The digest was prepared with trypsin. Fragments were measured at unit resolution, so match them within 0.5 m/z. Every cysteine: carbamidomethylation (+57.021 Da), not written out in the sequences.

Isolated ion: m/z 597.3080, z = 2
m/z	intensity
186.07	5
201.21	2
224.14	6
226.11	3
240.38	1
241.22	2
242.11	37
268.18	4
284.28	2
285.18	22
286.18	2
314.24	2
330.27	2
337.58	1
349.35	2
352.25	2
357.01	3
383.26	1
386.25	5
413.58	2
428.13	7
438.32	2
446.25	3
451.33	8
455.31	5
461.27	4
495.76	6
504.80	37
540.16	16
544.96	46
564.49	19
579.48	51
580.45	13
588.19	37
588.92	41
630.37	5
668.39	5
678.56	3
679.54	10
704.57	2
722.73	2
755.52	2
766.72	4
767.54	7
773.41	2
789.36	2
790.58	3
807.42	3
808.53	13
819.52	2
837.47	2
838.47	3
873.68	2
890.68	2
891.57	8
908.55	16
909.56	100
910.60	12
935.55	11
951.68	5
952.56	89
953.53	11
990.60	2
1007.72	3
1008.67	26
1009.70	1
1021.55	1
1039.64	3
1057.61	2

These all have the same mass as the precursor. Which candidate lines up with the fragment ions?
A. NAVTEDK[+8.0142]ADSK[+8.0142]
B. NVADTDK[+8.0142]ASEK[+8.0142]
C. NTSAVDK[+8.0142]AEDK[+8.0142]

The answer is A, NAVTEDK[+8.0142]ADSK[+8.0142]. b and y ions matched in the spectrum: 20 for A, 7 for B and 5 for C.

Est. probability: 90%
Assigned peaks: 242.11 is y2; 428.13 is y4; 564.49 is y5; 679.54 is y6; 808.53 is y7; 909.56 is y8; 455.31 is y8^2; 1008.67 is y9; 504.80 is y9^2; 186.07 is b2; 285.18 is b3; 386.25 is b4; 630.37 is b6; 837.47 is b8; 952.56 is b9; 1039.64 is b10; 790.58 is y7-H2O; 891.57 is y8-H2O; 990.60 is y9-H2O; 268.18 is b3-NH3; 819.52 is b8-H2O; 935.55 is b9-NH3; 588.19 is p-H2O^2; 910.60 is y8 13C; 953.53 is b9 13C; 1009.70 is y9 13C